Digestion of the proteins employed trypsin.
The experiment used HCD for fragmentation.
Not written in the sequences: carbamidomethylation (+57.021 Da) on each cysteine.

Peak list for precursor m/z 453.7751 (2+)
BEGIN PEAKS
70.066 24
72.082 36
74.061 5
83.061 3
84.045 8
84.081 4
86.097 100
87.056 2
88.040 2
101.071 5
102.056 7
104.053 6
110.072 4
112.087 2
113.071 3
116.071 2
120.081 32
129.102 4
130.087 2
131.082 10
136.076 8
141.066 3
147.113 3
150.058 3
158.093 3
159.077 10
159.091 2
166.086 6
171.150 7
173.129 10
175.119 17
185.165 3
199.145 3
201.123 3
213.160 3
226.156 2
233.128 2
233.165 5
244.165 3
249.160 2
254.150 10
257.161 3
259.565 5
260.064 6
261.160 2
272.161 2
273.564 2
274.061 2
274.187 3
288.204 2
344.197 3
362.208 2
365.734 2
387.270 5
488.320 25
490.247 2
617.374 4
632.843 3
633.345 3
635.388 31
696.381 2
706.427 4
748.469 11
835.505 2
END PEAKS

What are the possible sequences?
ASLFTLVR
Assignment confidence: 0.99
Runners-up: nothing close

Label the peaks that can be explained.
imm(L/I) 86.097
imm(V) 72.082
imm(F) 120.081
y5 635.388
y4 488.320
y1 175.119
y6 748.469
b3-H2O 254.150
internal-SL-CO 173.129
a2 131.082
b2 159.077
internal-LF-CO 233.165
y3 387.270
imm(T) 74.061
y5-H2O 617.374
internal-LV-CO 185.165
internal-LFT-H2O 344.197
y2-NH3 257.161
internal-SL 201.123
internal-LV 213.160
y2 274.187
a3 244.165
y1-NH3 158.093
b2-H2O 141.066
y7 835.505
b3 272.161
internal-LF 261.160
imm(R-NH3) 112.087
internal-LFT 362.208
y6-H2O²⁺ 365.734

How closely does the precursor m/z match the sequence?
The mass error is +2.4 ppm, as the calculated m/z is 453.7740.

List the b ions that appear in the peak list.
b2 and b3.

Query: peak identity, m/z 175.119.
mz=175.119; ion=y1; description=the last residue (R), charge 1+